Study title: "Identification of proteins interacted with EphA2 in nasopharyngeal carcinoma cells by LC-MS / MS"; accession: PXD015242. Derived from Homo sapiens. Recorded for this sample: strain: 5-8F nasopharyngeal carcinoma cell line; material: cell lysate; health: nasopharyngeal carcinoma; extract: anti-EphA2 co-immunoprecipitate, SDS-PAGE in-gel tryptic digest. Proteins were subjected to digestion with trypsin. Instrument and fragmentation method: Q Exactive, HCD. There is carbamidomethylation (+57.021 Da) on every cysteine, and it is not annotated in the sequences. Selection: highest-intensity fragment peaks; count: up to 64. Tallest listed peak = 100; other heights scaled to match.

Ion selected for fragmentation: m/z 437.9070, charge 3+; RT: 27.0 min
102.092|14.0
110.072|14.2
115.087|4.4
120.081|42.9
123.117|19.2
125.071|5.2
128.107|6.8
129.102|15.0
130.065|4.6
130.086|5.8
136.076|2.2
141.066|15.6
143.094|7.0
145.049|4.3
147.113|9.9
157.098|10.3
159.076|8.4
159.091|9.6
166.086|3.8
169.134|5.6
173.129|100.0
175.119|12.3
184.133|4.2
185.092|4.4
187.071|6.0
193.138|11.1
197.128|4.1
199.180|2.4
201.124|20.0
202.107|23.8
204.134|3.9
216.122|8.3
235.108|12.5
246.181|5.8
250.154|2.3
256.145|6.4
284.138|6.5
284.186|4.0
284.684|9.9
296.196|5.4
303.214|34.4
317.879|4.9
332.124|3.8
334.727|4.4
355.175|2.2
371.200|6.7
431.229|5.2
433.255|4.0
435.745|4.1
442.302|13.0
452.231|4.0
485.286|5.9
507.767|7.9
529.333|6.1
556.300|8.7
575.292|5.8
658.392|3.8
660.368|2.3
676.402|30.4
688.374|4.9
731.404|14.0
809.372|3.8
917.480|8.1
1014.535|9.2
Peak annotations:
imm(W): 159.091
a2: 173.129
y1: 175.119
b2: 201.124
y2: 303.214
int. PWA: 355.175
y9+++: 371.200
int. PPWA: 452.231
y8++: 507.767
y9++: 556.300
y5: 660.368
y6: 731.404
y7: 917.480
y8: 1014.535
Candidate peptides: {"ISPPWALEDKR": "secure"}
Molecular formula: C60H94N16O17 | Share of listed intensity explained: 36% | Bonds covered: 7 of 10 | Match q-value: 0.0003 | Protein: Pleckstrin homology domain-containing family A member 6 (PLEKHA6, Q9Y2H5) | Position in protein: 383-393 | Organism: Homo sapiens | Neutral mass: 1310.699 Da | Order taken from the database: I1-S2, L7-D9